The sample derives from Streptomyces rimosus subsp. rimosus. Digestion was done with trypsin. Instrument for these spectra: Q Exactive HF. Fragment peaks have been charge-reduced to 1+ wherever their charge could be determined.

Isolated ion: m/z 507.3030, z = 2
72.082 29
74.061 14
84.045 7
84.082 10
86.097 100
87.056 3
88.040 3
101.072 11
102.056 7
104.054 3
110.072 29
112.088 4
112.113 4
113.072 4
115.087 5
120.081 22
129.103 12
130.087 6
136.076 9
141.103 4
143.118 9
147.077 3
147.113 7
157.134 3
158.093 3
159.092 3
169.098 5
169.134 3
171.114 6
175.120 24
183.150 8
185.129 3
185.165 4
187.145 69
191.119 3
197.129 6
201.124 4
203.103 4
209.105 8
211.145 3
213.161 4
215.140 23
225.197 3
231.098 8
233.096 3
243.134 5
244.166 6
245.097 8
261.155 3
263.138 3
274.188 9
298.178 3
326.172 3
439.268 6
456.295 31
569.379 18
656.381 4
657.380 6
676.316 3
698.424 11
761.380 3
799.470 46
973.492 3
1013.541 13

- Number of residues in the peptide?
  9 residues.

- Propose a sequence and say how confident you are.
  TLTELPALR
Estimated confidence: very high, 99%
Next best: n/a

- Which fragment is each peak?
  y1 +R	175.12
y4 +PAL	456.30
y5 +L	569.38
y6 +E	698.42
y7 +T	799.47
b2 +TL	215.14
y1-NH3	158.09
y4-NH3	439.27
b2-H2O	197.13
b3-H2O	298.18
a1	74.06
a2	187.15
int PA-CO	141.10
int AL-CO	157.13
int PA	169.10
int LP-CO	183.15
int AL	185.13
int TE-CO	203.10
int LP	211.15
int TE	231.10
int EL	243.13
E-H2O immonium	84.05
L/I immonium	86.10
E immonium	102.06
R-NH3 immonium	112.09

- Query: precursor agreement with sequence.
  We calculate m/z 507.3031, so the error is -0.2 ppm.

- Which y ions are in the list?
  y1, y4, y5, y6 and y7.